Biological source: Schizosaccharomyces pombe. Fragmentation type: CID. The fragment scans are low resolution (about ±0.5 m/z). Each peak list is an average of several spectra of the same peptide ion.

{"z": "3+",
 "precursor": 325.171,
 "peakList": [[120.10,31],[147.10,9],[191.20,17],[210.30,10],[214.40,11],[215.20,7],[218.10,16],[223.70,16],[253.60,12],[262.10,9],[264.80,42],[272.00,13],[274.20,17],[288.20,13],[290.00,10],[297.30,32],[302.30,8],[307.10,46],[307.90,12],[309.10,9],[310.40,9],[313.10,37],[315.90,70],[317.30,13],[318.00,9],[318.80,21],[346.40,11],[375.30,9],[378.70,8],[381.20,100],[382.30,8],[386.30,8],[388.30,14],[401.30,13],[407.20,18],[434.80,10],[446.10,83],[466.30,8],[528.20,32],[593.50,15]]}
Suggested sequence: KTSEFYAK
How sure: very high
PTMs: none; Elemental formula: C45H68N10O14; Calculated monoisotopic mass: 972.4916 Da; Species: Schizosaccharomyces pombe; Residues the ladder does not order: K1-S3
Labelled peaks:
381.20  y3+
446.10  b4+
264.80  y4++
528.20  y4+
297.30  b5++
120.10  imm. F
191.20  y3++
218.10  y2+
223.70  b4++
317.30  b3+
147.10  y1+
378.70  b6++
382.30  y3+ M+1